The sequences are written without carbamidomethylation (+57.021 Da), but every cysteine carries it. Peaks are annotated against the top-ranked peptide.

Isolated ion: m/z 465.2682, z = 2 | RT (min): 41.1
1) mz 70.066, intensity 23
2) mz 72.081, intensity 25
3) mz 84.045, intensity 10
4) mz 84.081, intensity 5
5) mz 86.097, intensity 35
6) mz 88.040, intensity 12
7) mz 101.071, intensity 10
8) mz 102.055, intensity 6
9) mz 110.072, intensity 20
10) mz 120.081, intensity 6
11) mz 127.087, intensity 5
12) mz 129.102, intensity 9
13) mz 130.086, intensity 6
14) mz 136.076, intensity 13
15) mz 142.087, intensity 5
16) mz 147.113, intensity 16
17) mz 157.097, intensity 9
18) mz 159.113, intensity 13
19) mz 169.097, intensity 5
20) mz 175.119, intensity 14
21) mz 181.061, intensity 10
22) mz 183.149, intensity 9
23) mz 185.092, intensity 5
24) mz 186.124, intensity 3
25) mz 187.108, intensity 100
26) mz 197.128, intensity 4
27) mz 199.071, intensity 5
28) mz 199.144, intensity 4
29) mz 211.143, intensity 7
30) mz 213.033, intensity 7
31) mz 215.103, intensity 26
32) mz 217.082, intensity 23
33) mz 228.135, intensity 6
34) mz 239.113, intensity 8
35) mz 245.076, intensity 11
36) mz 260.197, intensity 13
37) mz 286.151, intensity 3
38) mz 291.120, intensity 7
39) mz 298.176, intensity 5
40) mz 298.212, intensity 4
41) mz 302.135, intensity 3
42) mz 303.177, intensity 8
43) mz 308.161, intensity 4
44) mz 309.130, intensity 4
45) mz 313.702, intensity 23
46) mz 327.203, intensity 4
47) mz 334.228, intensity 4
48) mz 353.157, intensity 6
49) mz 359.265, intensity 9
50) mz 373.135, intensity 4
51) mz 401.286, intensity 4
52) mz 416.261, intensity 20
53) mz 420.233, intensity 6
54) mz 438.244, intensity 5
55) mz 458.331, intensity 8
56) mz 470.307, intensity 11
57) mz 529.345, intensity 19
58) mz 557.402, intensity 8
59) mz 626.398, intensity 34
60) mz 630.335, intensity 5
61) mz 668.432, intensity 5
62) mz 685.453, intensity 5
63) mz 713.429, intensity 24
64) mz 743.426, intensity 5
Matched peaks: [(147.113, "y1"), (260.197, "y2"), (359.265, "y3"), (458.331, "y4"), (557.402, "y5"), (245.076, "b2"), (373.135, "b3"), (129.102, "y1-H2O"), (130.086, "y1-NH3"), (668.432, "y6-NH3"), (88.040, "a1"), (217.082, "a2"), (298.212, "int. VVV"), (327.203, "int. QVV"), (72.081, "Imm-V"), (84.045, "Imm-E-H2O"), (84.081, "Imm-K-NH3"), (86.097, "Imm-L/I"), (101.071, "Imm-Q"), (102.055, "Imm-E")]
Peptide: DEQVVVLK
Chance of being right: 95%
Error: -1.2 ppm
Matched intensity: 30%
Precursor neutral mass: 928.522 Da
Stretches of unproven order: D1-E2

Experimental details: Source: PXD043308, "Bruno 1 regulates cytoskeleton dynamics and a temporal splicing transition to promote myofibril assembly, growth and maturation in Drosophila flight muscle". Sample organism: Drosophila melanogaster. Sample details: material: flight muscle. Protease used: trypsin. The measurements used Q Exactive HF as the mass spectrometer and HCD for fragmentation.